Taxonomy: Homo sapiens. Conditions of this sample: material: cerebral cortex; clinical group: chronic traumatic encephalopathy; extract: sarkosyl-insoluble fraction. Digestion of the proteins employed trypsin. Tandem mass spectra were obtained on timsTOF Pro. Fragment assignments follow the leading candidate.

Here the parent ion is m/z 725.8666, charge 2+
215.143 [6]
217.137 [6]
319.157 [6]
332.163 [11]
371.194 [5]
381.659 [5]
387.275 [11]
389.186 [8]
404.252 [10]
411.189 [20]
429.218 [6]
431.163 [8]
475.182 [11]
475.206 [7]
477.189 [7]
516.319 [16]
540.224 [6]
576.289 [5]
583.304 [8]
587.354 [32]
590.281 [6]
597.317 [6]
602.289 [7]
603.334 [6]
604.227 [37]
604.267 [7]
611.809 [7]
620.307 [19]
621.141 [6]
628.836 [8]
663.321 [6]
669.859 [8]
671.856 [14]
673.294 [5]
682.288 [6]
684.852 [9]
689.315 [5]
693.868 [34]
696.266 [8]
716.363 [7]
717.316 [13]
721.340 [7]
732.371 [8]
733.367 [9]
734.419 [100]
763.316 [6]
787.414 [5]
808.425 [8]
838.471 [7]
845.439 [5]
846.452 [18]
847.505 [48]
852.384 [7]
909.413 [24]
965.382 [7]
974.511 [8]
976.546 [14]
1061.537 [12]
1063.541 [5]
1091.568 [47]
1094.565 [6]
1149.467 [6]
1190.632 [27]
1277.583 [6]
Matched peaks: y3 (387.275) | y4 (516.319) | y5 (587.354) | y6 (734.419) | y7 (847.505) | y8 (976.546) | y9 (1091.568) | y10 (1190.632) | b4 (475.182) | b5 (604.227) | b6 (717.316) | b4-64 (411.189) | a3 (332.163) | a6 (689.315) | prec-64^2 (693.868)
Peptide: (+26)-SM(ox)VDELFAEIVR - 90%
Modified residues: an acetaldehyde adduct on the N-terminus and oxidation on M2; Monoisotopic mass: 1449.7174 Da; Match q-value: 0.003; From protein: Ras-related protein Rap-2c (RAP2C, Q9Y3L5); Position in protein: 151-162